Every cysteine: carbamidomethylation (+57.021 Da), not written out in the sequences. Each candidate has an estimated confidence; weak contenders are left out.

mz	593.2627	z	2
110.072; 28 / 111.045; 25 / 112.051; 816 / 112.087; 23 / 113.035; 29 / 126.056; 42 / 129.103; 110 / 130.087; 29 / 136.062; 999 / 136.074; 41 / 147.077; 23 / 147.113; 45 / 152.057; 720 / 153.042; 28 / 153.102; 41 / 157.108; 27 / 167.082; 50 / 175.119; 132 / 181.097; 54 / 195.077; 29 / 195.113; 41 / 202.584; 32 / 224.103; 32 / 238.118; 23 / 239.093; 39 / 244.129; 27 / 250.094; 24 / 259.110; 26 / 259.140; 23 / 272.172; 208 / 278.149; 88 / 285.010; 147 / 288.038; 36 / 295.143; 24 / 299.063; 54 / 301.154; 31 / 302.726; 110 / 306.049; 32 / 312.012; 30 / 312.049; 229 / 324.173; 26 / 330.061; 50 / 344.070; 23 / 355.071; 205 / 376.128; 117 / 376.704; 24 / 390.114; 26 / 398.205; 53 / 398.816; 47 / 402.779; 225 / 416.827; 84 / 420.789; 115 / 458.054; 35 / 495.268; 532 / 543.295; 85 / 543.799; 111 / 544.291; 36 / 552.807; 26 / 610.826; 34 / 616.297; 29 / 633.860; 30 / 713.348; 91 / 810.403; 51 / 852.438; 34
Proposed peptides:
#1 PPT[Phospho]PPPENEK 75%
Assigned peaks: y1-H2O = 129.103, y1-NH3 = 130.087, y1 = 147.113, b2 = 195.113, b3-H3PO4 = 278.149, b3 = 376.128, y5 = 616.297, y6 = 713.348, y7 = 810.403

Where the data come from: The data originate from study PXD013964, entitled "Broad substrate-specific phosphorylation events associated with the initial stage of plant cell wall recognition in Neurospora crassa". Sample organism: Neurospora crassa. Protease for the digest: trypsin. Spectra were acquired on Q Exactive.